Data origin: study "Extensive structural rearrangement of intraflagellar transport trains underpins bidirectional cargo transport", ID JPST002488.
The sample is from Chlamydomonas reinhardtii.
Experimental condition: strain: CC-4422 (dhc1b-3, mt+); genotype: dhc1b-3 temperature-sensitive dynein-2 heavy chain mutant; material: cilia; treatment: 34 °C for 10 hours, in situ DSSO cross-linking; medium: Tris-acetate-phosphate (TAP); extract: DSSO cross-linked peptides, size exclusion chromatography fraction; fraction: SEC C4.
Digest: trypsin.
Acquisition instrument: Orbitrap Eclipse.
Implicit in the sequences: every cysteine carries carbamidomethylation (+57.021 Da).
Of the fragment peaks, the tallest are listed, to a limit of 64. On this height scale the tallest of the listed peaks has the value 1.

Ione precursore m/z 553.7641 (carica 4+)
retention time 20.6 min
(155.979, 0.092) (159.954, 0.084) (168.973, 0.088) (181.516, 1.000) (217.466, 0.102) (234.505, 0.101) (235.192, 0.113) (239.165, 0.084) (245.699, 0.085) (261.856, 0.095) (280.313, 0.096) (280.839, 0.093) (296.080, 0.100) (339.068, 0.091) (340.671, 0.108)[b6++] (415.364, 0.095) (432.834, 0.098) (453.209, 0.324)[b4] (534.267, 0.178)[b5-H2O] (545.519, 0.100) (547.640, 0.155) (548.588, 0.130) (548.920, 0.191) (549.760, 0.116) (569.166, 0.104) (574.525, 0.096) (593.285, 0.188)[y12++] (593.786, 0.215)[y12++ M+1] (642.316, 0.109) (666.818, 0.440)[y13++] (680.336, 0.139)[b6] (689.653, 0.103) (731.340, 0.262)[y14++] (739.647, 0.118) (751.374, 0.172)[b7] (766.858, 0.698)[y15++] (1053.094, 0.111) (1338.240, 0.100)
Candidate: HLDSVQAEFDAHRDSATGGAK
Reliability: high, 90%
Also possible: nothing close
Elemental formula: C92H142N30O34
Precursor error: -1.4 ppm
Share of listed intensity explained: 41%
Bonds covered: 5 of 20
Observed mass: 2211.027 Da